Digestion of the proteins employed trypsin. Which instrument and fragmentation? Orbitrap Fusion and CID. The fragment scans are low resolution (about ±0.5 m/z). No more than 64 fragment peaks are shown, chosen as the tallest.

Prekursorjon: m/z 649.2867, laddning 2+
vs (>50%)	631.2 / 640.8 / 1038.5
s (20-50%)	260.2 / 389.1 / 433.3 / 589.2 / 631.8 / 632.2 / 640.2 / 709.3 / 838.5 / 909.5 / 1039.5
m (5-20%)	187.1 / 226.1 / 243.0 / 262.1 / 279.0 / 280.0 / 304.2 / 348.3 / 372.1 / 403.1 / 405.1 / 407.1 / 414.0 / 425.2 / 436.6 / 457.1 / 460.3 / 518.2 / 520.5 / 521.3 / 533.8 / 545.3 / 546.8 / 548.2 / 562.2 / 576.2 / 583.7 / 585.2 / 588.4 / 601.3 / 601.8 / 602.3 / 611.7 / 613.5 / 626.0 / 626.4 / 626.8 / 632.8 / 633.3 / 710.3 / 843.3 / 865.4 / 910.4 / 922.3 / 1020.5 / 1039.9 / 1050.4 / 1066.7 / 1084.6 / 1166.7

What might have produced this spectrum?
MQEAEFEGQTK
Probability: 99%
Alternatives: -

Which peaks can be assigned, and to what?
b2-NH3	243.0
b2	260.2
b3-NH3	372.1
b3	389.1
y4	433.3
b4	460.3
y5-NH3	545.3
y5	562.2
b5	589.2
p-H2O++	640.2
y6	709.3
y6 isotope	710.3
y7	838.5
b7	865.4
y8	909.5
y8 isotope	910.4
b8	922.3
y9-H2O	1020.5
y9	1038.5
y9 isotope	1039.5
b9	1050.4

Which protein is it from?
DNA topoisomerase 2 (AB1Y20_022110, A0AB34JG65), residues 370 to 380.